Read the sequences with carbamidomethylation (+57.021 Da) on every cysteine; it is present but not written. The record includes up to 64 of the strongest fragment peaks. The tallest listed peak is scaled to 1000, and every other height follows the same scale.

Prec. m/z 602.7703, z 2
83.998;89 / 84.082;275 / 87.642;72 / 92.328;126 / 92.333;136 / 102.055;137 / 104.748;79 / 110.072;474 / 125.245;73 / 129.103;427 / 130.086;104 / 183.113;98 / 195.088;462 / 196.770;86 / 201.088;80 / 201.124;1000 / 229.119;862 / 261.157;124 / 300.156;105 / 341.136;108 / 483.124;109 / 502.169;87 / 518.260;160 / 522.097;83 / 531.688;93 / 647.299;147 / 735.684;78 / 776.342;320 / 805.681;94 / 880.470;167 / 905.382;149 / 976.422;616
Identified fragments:
ion	m/z
y2+	261.157
y5+	518.260
y6+	647.299
y7+	776.342
y8+	905.382
y9+	976.422
b2+	229.119
b3+	300.156
y1-H2O+	129.103
y1-NH3+	130.086
a2+	201.124
internal EA	201.088
imm(K-NH3)	84.082
imm(E)	102.055
Match: VEAEEEGAENK
Est. probability: 0.99
Mods: none
Monoisotopic mass: 1203.5255 Da
Intensity explained: 64%
Taxon: Mus musculus
Precursor neutral mass: 1203.526 Da

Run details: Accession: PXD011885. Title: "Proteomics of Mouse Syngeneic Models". The biological source of the sample is Mus musculus. Recorded for this sample: strain: A20; tumor type: B cell lymphoma; extract: membrane-enriched fraction. The proteins underwent trypsin digestion. Precursors were fragmented using HCD; instrument: Q Exactive.